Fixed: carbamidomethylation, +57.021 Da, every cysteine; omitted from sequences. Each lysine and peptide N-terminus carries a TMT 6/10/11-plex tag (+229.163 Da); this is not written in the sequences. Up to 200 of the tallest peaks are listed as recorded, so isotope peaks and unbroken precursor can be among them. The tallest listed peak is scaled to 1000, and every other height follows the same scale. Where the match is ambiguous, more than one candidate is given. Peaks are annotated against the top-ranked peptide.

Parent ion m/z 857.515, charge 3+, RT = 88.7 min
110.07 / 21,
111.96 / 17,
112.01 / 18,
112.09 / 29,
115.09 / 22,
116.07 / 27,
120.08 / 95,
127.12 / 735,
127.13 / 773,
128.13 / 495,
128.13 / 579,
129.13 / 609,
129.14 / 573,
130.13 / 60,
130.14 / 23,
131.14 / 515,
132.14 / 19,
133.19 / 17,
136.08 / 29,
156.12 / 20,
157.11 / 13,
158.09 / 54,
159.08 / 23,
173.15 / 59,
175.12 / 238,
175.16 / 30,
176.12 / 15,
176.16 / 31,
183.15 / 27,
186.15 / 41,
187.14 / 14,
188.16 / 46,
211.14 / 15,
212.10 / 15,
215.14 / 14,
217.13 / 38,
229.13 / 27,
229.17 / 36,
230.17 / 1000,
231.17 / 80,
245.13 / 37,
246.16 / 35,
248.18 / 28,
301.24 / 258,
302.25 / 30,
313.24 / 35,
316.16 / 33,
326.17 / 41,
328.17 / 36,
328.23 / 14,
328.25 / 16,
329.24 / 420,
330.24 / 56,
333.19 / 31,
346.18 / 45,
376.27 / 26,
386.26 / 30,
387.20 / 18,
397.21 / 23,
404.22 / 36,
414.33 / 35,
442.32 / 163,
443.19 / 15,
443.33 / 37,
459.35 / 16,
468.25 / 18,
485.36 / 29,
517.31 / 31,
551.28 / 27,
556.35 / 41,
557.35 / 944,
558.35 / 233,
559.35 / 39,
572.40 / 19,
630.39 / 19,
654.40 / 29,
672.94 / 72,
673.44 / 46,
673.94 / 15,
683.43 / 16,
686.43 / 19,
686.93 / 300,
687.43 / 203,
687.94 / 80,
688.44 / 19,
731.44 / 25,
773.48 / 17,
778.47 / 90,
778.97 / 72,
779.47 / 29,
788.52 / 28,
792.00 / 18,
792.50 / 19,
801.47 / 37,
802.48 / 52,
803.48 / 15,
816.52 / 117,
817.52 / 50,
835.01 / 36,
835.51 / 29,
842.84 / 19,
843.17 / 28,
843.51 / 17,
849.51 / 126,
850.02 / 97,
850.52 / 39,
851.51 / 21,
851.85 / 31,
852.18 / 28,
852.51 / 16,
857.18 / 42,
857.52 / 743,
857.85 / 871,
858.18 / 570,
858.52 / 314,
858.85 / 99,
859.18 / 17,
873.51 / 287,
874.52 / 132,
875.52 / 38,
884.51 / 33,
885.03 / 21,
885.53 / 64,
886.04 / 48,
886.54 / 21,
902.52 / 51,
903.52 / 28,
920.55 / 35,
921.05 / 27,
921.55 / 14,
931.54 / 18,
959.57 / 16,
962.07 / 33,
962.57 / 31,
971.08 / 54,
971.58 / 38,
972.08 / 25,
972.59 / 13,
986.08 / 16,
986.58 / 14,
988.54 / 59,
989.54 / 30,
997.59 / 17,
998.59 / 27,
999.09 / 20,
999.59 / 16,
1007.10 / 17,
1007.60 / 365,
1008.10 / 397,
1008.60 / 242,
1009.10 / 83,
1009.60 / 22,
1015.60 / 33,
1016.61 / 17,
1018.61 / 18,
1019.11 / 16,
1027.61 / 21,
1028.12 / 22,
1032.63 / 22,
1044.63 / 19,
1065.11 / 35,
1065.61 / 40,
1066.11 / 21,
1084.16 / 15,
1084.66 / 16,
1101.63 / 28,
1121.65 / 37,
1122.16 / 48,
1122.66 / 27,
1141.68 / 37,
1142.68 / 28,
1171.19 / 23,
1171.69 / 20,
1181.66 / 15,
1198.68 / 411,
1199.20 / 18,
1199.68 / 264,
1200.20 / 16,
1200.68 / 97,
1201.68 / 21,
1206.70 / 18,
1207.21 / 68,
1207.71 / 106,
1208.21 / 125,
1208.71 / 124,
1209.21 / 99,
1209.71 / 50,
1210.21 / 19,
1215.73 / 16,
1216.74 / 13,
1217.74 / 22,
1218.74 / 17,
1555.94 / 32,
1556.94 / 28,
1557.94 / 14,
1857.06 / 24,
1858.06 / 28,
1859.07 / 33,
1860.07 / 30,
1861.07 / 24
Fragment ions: 112.09 is R-17 immonium; 120.08 is F immonium; 127.12 is tag reporter; 127.13 is tag reporter; 128.13 is tag reporter; 128.13 is tag reporter; 129.13 is tag reporter; 129.14 is tag reporter; 130.13 is tag reporter; 130.14 is tag reporter; 131.14 is tag reporter; 132.14 is tag reporter 13C; 157.11 is y1-18; 158.09 is y1-17; 159.08 is internal AS; 175.12 is y1; 176.12 is y1 13C; 183.15 is internal PL-28; 187.14 is internal TI-28; 211.14 is internal PL; 215.14 is internal TI; 217.13 is internal PF-28; 229.13 is y2-17; 230.17 is whole tag; 231.17 is whole tag 13C; 245.13 is internal PF; 246.16 is y2; 301.24 is a1; 302.25 is a1 13C; 316.16 is y3-17; 326.17 is internal IDP; 328.17 is internal PFT-18; 329.24 is b1; 330.24 is b1 13C; 333.19 is y3; 346.18 is internal PFT; 387.20 is y4-17; 397.21 is internal PLDA; 404.22 is y4; 414.33 is a2; 442.32 is b2; 443.33 is b2 13C; 468.25 is internal PLDAA; 517.31 is y5; 557.35 is b3; 558.35 is b3 13C; 559.35 is b3 13C2; 572.40 is internal TIK; 630.39 is y6; 654.40 is b4; 683.43 is internal KPLD; 686.93 is b8^2; 687.43 is b8^2 13C; 687.94 is b8^2 13C2; 688.44 is b8^2 13C3; 731.44 is y7; 773.48 is a5; 778.47 is y13^2; 778.97 is y13^2 13C; 779.47 is y13^2 13C2; 792.00 is b10^2; 792.50 is b10^2 13C; 801.47 is b5; 802.48 is y8; 803.48 is y8 13C; 816.52 is internal PFTIK; 817.52 is internal PFTIK 13C; 835.01 is y14^2; 835.51 is y14^2 13C; 849.51 is b11^2; 850.02 is b11^2 13C; 850.52 is b11^2 13C2; 851.51 is precursor-18^3; 851.85 is precursor-18^3 13C; 852.18 is precursor-18^3 13C2; 852.51 is precursor-18^3 13C3; 857.52 is precursor^3; 857.85 is precursor^3 13C; 858.18 is precursor^3 13C2; 858.52 is precursor^3 13C3; 873.51 is y9; 874.52 is a6; 875.52 is a6 13C; 884.51 is b6-18; 885.03 is b12^2; 885.53 is y15^2; 886.04 is y15^2 13C; 886.54 is y15^2 13C2; 902.52 is b6; 903.52 is b6 13C; 920.55 is b13^2; 921.05 is b13^2 13C; 921.55 is b13^2 13C2; 962.07 is b14-18^2; 962.57 is b14-18^2 13C; 971.08 is b14^2; 971.58 is b14^2 13C; 972.08 is b14^2 13C2; 972.59 is b14^2 13C3; 988.54 is y10; 989.54 is y10 13C; 997.59 is b7-18; 998.59 is y17-18^2; 999.09 is y17-18^2 13C; 999.59 is y17-18^2 13C2; 1007.60 is y17^2; 1008.10 is y17^2 13C; 1008.60 is y17^2 13C2; 1009.10 is y17^2 13C3; 1015.60 is b7; 1016.61 is b7 13C; 1018.61 is b15-18^2; 1019.11 is b15-18^2 13C; 1027.61 is b15^2; 1028.12 is b15^2 13C; 1065.11 is y18^2; 1065.61 is y18^2 13C; 1066.11 is y18^2 13C2; 1084.16 is b16^2; 1084.66 is b16^2 13C; 1101.63 is y11; 1121.65 is y19^2; 1122.16 is y19^2 13C; 1122.66 is y19^2 13C2; 1181.66 is y12-17; 1198.68 is y12; 1199.68 is y12 13C; 1200.68 is y12 13C2; 1201.68 is y12 13C3; 1555.94 is y13; 1556.94 is y13 13C; 1557.94 is y13 13C2
Leading candidate: VIDPFTIKPLDAATILASAR (confident)
Chemical formula: C113[13C]8H202N26[15N]2O32
Share of listed intensity explained: 88%
Cleavages seen: 19 of 19
Protein: Transketolase (TKTL2, A0A669DGC0)
Residues: 534-553
Species: Oreochromis niloticus
Precursor neutral mass: 2569.523 Da

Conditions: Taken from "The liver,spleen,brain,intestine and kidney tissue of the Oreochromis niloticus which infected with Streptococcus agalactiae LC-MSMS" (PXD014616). The biological material was derived from Oreochromis niloticus niloticus. Sample conditions: fraction: 10. Digested with trypsin. The measurements used Q Exactive as the mass spectrometer and HCD for fragmentation.